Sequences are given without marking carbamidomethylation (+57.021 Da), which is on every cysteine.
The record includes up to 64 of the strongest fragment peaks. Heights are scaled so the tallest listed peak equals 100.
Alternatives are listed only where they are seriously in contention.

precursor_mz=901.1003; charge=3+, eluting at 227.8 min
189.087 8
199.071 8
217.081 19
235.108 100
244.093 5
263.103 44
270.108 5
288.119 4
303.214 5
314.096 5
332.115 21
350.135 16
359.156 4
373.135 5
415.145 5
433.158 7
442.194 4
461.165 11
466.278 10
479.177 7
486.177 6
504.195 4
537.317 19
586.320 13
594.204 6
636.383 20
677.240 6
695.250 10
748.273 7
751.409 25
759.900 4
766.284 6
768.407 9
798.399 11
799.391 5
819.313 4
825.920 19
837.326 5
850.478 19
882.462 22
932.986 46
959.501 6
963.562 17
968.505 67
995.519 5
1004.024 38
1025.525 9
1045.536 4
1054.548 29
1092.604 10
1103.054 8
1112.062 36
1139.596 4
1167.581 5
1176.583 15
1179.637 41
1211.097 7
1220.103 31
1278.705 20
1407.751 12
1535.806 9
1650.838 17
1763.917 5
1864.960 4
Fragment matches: y2 +KR = 303.214 | y3 +Y = 466.278 | y4 +A = 537.317 | y5 +V = 636.383 | y6 +D = 751.409 | y7 +V = 850.478 | y8 +L = 963.562 | y9 +E = 1092.604 | y10 +S = 1179.637 | y11 +V = 1278.705 | y12 +E = 1407.751 | y13 +Q = 1535.806 | y13^2+ = 768.407 | y14 +D = 1650.838 | y14^2+ = 825.920 | y15 +I = 1763.917 | y15^2+ = 882.462 | y16 +T = 1864.960 | y16^2+ = 932.986 | y17^2+ +A = 968.505 | y18^2+ +A = 1004.024 | y19^2+ +T = 1054.548 | y20^2+ +D = 1112.062 | y21^2+ +E = 1176.583 | y22^2+ +S = 1220.103 | b2 +DF = 263.103 | b3 +S = 350.135 | b4 +E = 479.177 | b5 +D = 594.204 | b6 +T = 695.250 | b7 +A = 766.284 | b8 +A = 837.326 | y13-NH3^2+ = 759.900 | y17-H2O^2+ = 959.501 | y18-NH3^2+ = 995.519 | y19-H2O^2+ = 1045.536 | y20-H2O^2+ = 1103.054 | y21-H2O^2+ = 1167.581 | y22-H2O^2+ = 1211.097 | b4-H2O = 461.165 | b6-H2O = 677.240 | b7-H2O = 748.273 | b8-H2O = 819.313 | a2 = 235.108 | internal SE-CO = 189.087 | internal SE-H2O = 199.071 | internal SE = 217.081 | internal DQ = 244.093 | internal DTA-H2O = 270.108 | internal DTA = 288.119 | internal DTAA = 359.156 | internal DQE = 373.135 | internal SEDT = 433.158
Peptide call: DFSEDTAATIDQEVSELVDVAYKR
Match confidence: confident
Mods: none | Molecular formula: C116H181N29O45 | Mass error: +0.9 ppm | Share of listed intensity explained: 91% | Bonds covered: 21 of 23 | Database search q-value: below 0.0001 | Precursor neutral mass: 2700.279 Da

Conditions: Conditions of this sample: organism: Synechococcus; treatment: cyanophage infection. The protease here was trypsin. Instrument: Q Exactive (fragmentation by HCD).